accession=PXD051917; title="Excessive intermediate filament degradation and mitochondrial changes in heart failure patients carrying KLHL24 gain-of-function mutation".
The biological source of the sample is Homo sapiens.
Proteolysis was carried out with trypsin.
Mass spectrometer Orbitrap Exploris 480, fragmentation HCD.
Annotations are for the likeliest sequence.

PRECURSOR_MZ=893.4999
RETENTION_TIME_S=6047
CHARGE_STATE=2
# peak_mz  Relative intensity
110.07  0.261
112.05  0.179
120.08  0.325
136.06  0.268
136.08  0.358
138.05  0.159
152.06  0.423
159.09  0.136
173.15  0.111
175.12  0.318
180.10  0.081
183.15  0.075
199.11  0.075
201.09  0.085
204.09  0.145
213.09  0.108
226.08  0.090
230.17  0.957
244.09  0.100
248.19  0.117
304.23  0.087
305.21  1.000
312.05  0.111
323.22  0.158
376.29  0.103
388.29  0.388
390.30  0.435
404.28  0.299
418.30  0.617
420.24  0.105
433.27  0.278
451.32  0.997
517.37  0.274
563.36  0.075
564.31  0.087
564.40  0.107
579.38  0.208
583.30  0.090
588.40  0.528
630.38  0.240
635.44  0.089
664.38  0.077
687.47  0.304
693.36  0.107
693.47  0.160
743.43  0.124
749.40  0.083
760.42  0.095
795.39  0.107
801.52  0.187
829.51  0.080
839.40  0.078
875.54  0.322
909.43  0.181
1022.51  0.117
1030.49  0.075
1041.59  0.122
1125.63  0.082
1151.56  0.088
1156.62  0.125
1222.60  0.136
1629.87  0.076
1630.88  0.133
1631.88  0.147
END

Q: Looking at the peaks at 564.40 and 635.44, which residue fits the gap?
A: The interval measures 71.04 and matches alanine (A), residue mass 71.04.

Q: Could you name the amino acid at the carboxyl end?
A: K, that is, lysine.

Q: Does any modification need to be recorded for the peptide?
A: Yes, it is modified: a TMTpro tag on the N-terminus and a TMTpro tag on K10.

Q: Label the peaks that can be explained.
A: 305.21 is cleaved tag, 433.27 is b1, 451.32 is y1, 564.31 is b2, 564.40 is y2, 635.44 is y3, 693.36 is b3, 909.43 is b5, 1022.51 is b6, 1151.56 is b7, 1222.60 is b8

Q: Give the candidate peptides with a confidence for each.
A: [TMTpro]-QMESELEALK[TMTpro]
Confidence in the match: 0.99

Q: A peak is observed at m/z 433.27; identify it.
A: The peak at m/z 433.27 belongs to b1, i.e. the first residue (Q), charge 1+.

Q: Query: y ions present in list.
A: y1, y2 and y3.

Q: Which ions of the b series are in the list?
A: b1, b2, b3, b5, b6, b7 and b8.

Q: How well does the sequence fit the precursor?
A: The calculated value is m/z 893.4992, and the resulting error is +0.7 ppm.